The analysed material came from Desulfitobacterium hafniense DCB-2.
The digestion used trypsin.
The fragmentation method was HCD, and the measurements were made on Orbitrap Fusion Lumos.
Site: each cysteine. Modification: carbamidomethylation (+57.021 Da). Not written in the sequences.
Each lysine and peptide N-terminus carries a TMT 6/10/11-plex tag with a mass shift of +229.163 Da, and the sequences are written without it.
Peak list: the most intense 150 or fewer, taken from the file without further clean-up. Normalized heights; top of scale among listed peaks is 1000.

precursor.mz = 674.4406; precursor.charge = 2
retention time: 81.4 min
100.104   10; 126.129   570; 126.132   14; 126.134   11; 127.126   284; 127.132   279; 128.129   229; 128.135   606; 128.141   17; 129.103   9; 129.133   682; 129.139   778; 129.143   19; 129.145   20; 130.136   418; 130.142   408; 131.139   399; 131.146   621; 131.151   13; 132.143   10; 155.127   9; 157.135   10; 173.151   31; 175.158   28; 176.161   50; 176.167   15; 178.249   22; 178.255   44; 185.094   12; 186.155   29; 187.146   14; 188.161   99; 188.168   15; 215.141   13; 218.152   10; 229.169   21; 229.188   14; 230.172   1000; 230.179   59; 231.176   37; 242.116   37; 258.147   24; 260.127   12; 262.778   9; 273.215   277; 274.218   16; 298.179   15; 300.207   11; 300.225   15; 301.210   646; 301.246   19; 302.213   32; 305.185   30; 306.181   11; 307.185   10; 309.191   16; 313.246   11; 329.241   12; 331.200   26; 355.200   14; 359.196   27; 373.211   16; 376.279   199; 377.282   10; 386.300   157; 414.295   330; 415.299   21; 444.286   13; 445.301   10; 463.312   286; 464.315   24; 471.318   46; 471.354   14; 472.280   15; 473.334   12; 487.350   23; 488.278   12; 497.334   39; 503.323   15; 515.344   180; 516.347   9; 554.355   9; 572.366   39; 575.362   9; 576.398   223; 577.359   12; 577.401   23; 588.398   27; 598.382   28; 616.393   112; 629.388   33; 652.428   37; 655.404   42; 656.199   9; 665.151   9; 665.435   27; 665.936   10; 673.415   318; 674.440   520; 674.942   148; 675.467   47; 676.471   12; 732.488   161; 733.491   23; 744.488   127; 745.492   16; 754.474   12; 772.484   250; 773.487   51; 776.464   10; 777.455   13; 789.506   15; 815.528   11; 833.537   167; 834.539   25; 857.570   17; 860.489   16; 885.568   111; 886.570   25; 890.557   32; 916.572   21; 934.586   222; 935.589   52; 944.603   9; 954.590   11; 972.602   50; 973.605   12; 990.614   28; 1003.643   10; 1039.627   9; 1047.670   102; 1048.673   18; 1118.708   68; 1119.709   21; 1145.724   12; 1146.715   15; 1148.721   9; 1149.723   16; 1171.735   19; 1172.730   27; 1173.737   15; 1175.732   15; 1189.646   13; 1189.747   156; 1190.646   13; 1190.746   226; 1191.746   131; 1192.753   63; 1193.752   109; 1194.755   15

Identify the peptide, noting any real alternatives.
AITTGVLSK 99%

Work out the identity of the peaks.
126.13 reporter ion | 126.13 reporter ion | 126.13 reporter ion | 127.13 reporter ion | 127.13 reporter ion | 128.13 reporter ion | 128.14 reporter ion | 128.14 reporter ion | 129.13 reporter ion | 129.14 reporter ion | 129.14 reporter ion | 129.15 reporter ion | 130.14 reporter ion | 130.14 reporter ion | 131.14 reporter ion | 131.15 reporter ion | 131.15 reporter ion | 132.14 reporter ion+i | 187.15 internal IT-CO | 215.14 internal IT | 230.17 intact tag | 231.18 intact tag+i | 242.12 internal TTG-H2O | 258.15 internal TGV | 260.13 internal TTG | 273.22 a1 | 274.22 a1+i | 301.21 b1 | 302.21 b1+i | 359.20 internal TTGV | 373.21 internal ITTG | 376.28 y1 | 377.28 y1+i | 386.30 a2 | 414.30 b2 | 415.30 b2+i | 445.30 y2-H2O | 463.31 y2 | 464.32 y2+i | 487.35 a3 | 497.33 b3-H2O | 515.34 b3 | 516.35 b3+i | 576.40 y3 | 577.40 y3+i | 588.40 a4 | 598.38 b4-H2O | 616.39 b4 | 655.40 b5-H2O | 665.44 prec-H2O²⁺ | 665.94 prec-H2O²⁺+i | 674.44 prec²⁺ | 674.94 prec²⁺+i | 732.49 y5 | 733.49 y5+i | 744.49 a6 | 745.49 a6+i | 754.47 b6-H2O | 772.48 b6 | 773.49 b6+i | 815.53 y6-H2O | 833.54 y6 | 834.54 y6+i | 857.57 a7 | 885.57 b7 | 886.57 b7+i | 916.57 y7-H2O | 934.59 y7 | 935.59 y7+i | 944.60 a8 | 954.59 b8-H2O | 972.60 b8 | 973.61 b8+i | 1047.67 y8 | 1048.67 y8+i

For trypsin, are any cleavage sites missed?
Missed cleavages: none.